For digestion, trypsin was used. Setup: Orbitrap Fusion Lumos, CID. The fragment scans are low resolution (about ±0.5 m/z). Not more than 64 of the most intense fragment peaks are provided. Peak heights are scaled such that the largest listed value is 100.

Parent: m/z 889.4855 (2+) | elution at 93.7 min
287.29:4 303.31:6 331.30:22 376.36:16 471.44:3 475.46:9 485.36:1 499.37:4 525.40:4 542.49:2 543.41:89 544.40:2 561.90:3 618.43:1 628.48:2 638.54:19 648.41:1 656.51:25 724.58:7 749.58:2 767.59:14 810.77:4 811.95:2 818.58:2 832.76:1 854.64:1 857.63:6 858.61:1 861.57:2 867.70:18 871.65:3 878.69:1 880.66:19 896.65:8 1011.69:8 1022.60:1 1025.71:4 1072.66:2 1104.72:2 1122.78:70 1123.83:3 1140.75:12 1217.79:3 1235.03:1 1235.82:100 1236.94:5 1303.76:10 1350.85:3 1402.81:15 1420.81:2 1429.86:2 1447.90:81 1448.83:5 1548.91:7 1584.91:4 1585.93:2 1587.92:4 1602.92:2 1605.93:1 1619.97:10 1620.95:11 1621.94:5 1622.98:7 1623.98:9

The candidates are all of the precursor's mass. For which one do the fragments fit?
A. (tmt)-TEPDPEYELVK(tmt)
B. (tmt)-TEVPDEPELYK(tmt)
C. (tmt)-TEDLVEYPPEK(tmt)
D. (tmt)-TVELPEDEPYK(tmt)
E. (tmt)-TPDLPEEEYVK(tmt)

E
b and y ions matched to peaks: 8 for A, 9 for B, 5 for C, 6 for D and 20 for E.

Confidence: 0.99
Peaks accounted for: 303.31 -> a1; 331.30 -> b1; 376.36 -> y1; 475.46 -> y2; 525.40 -> b3-H2O; 543.41 -> b3; 544.40 -> b3 13C; 561.90 -> y7^2; 628.48 -> a4; 638.54 -> y3 or b4-H2O; 656.51 -> b4; 724.58 -> y10^2; 767.59 -> y4; 880.66 -> precursor-H2O^2; 896.65 -> y5; 1011.69 -> b7; 1025.71 -> y6; 1104.72 -> y7-H2O; 1122.78 -> y7; 1123.83 -> y7 13C; 1140.75 -> b8; 1217.79 -> y8-H2O; 1235.82 -> y8; 1236.94 -> y8 13C; 1303.76 -> b9; 1350.85 -> y9; 1402.81 -> b10; 1429.86 -> y10-H2O; 1447.90 -> y10; 1448.83 -> y10 13C